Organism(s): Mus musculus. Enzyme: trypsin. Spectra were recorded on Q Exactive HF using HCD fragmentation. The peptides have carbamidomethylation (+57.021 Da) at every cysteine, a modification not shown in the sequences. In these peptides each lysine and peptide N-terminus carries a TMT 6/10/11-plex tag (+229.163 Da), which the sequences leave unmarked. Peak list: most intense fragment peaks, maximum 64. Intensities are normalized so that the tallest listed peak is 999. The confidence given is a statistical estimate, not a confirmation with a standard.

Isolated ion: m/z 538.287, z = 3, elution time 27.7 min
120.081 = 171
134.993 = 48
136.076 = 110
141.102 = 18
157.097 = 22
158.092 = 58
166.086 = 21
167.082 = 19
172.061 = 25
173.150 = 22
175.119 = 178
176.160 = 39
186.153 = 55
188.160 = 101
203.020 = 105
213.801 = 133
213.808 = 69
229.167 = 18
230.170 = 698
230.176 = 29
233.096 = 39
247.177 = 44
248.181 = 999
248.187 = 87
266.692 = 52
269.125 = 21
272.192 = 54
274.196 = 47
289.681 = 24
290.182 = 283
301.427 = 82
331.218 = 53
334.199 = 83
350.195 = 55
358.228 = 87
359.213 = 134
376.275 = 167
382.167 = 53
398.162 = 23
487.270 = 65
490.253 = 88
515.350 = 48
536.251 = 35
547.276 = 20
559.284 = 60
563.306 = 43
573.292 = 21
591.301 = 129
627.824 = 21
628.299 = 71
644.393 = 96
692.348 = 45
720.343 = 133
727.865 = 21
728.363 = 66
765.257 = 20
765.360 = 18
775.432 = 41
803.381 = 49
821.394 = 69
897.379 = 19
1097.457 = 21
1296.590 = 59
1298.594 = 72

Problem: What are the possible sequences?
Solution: EMTETMERK
Probability correct: 0.99

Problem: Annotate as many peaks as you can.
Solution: 230.170: tag ion; 266.692: y2++; 359.213: b1; 376.275: y1; 490.253: b2; 515.350: y2-NH3; 563.306: a3; 573.292: b3-H2O; 591.301: b3; 627.824: y8++; 644.393: y3-NH3; 692.348: a4; 720.343: b4; 775.432: y4-NH3; 803.381: b5-H2O; 821.394: b5